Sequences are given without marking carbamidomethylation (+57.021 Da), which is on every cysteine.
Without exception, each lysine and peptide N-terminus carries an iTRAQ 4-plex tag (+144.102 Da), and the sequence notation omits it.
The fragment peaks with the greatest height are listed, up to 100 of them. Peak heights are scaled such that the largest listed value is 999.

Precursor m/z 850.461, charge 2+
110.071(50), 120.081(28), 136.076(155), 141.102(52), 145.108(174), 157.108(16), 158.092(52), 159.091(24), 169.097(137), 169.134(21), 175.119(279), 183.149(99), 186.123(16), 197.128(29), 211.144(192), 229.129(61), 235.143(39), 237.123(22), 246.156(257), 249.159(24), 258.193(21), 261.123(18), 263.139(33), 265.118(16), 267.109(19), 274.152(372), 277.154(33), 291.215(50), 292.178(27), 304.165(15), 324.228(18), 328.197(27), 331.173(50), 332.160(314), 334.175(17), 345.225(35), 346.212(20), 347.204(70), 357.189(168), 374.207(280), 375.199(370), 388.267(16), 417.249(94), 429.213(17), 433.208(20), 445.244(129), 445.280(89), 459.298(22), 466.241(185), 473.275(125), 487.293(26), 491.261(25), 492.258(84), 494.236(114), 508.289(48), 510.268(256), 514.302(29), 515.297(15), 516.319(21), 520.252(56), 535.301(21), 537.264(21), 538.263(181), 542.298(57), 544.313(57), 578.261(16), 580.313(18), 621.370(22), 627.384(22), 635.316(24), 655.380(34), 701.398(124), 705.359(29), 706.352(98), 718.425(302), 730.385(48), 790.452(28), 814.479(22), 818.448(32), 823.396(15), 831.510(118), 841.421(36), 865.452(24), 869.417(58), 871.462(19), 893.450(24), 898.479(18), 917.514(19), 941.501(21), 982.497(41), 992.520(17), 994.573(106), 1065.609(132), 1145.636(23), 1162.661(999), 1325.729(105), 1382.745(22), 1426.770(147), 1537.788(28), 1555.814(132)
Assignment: ETYPAYLPLYVAR
Certainty: 99%
Molecular formula: C79[13C]3H122N17[15N]O21
Matched intensity: 80%
Bond coverage: 12 of 12
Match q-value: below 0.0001
From protein: Tripeptidyl-peptidase 2 (Tpp2, Q64514)
Residues: 1060-1072
Protein's organism: Mus musculus
Order taken from the database: none
Assigned peaks:
- y10, 1162.661
- b1, 274.152
- b2, 375.199
- internal-YPA, 332.160
- y6, 718.425
- internal-YLP, 374.207
- y1, 175.119
- y2, 246.156
- a3, 510.268
- internal-LP, 211.144
- b3, 538.263
- tag ion, 145.108
- b2-H2O, 357.189
- Y immonium, 136.076
- y12, 1426.770
- internal-PA, 169.097
- y9, 1065.609
- internal-PAYL, 445.244
- internal-PLYV, 473.275
- y6-NH3, 701.398
- y7, 831.510
- y8, 994.573
- y11, 1325.729
- internal-LP-CO, 183.149
- b5, 706.352
- a2, 347.204
- y2-NH3, 229.129
- b6, 869.417
- internal-PLYVA, 544.313
- internal-PAYLP, 542.298
- b3-H2O, 520.252
- y1-NH3, 158.092
- internal-PA-CO, 141.102
- y4, 508.289
- b7, 982.497
- internal-YV-CO, 235.143
- a6, 841.421
- y3, 345.225
- internal-PAYLPL, 655.380
- internal-YV, 263.139
- internal-YL, 277.154
- y3-NH3, 328.197
- internal-YLPL, 487.293
- y4-NH3, 491.261
- internal-YL-CO, 249.159
- b4, 635.316
- y10-NH3, 1145.636
- y7-NH3, 814.479
- internal-TY-CO, 237.123
- y5, 621.370
- internal-TYPA, 433.208
- internal-YP, 261.123
- internal-LPL, 324.228
- internal-YVA, 334.175
- y1-H2O, 157.108
- internal-TY, 265.118

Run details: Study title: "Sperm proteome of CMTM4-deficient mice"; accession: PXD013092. The sample under study is from Mus musculus. The digesting enzyme was trypsin. Mass spectrometer used: Q Exactive.